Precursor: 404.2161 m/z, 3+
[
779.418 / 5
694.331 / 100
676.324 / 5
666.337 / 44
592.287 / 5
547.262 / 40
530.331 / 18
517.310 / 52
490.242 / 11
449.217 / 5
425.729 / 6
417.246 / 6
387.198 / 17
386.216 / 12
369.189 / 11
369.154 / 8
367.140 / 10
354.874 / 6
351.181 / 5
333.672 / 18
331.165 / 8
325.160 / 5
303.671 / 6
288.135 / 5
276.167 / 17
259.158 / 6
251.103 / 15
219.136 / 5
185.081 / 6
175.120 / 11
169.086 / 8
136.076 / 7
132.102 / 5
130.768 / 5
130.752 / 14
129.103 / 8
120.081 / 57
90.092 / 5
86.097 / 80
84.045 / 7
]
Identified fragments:
175.120: y1
276.167: y2
517.310: y4
259.158: y4^2+
425.729: y7^2+
490.242: b4
547.262: b5
694.331: b6
386.216: y3-18
387.198: y3-17
676.324: b6-18
666.337: a6
84.045: Imm-E-18
86.097: Imm-L/I
120.081: Imm-F
Top hit: GRFEGFIQTR
Certainty: very high
Runners-up: none found
Mods: none
Molecular formula: C54H83N17O15
Theoretical neutral mass: 1209.6255 Da
Share of listed intensity explained: 70%
Bond coverage: 6 of 9
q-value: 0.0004
Source protein: Disintegrin and metalloproteinase domain-containing protein 10 (ADAM10, O14672)
Protein positions: 122-131
Species: Homo sapiens
Stretches of unproven order: G1-F3, I7-Q8

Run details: Sampled organism(s): Homo sapiens. Experimental condition: material: xenograft tumor from NSG mouse; clinical group: acute myeloid leukemia; extract: MHC class I peptides. Protease: none. The instrument used was Q Exactive HF.